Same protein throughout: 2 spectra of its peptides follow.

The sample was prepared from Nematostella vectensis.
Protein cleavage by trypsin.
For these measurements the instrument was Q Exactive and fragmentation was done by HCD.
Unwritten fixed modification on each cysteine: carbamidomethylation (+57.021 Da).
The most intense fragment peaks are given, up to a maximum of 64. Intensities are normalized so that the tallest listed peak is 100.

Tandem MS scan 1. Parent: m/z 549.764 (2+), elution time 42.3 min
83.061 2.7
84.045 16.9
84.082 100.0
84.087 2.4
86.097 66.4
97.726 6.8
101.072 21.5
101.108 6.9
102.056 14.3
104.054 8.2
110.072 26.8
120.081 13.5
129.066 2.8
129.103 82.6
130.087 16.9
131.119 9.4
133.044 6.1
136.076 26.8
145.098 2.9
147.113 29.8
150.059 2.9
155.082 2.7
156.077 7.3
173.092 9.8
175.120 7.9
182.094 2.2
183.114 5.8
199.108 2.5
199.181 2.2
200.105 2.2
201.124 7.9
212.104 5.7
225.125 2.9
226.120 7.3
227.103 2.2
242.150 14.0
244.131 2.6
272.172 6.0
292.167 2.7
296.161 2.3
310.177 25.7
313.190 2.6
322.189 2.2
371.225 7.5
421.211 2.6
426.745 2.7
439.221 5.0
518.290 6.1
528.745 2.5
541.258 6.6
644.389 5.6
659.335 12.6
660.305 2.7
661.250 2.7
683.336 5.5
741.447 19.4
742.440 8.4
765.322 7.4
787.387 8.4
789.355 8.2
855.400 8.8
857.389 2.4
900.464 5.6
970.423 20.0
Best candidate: KDGDMLEYK, 99%
Peak identities: immonium K-NH3 (84.082), y1-H2O (129.103), immonium L/I (86.097), y1 (147.113), immonium Y (136.076), y2 (310.177), y8 (970.423), y1-NH3 (130.087), immonium E-H2O (84.045), immonium E (102.056), y7 (855.400), immonium M (104.054), b7 (789.355), b2-H2O (226.120), a1 (101.108), y3 (439.221), b6 (660.305), y2-H2O (292.167), b2 (244.131), y3-H2O (421.211), b2-NH3 (227.103)

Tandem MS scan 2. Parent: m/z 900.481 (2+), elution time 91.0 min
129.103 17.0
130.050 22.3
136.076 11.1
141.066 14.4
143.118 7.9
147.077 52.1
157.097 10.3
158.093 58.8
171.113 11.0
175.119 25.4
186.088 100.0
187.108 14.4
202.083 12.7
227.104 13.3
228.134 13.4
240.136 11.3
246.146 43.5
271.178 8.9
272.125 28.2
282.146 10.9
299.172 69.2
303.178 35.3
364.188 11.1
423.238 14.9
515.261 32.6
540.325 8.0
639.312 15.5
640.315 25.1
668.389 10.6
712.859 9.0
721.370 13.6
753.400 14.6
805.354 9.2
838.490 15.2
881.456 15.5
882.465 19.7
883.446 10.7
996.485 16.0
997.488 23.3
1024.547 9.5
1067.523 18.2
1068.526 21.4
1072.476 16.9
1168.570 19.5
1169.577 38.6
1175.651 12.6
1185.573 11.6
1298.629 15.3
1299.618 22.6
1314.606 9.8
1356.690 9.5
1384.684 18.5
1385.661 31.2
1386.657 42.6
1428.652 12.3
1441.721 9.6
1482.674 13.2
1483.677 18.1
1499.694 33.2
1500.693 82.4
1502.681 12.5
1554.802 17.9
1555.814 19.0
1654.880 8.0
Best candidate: IRNGVQGLGESCIGLVQ, 99%
Peak identities: y1 (147.077), y2 (246.146), y1-NH3 (130.050), b15 M+1 (1555.814), b13 (1384.684), b15 (1554.802), b8 (838.490), b4-H2O (423.238), b14^2+ (721.370), y2-H2O (228.134), b6 (668.389), b14 (1441.721), b10 (1024.547), b14-NH3^2+ (712.859), b5 (540.325)

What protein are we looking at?
Talin (NEMVEDRAFT_v1g159935, A7RL15).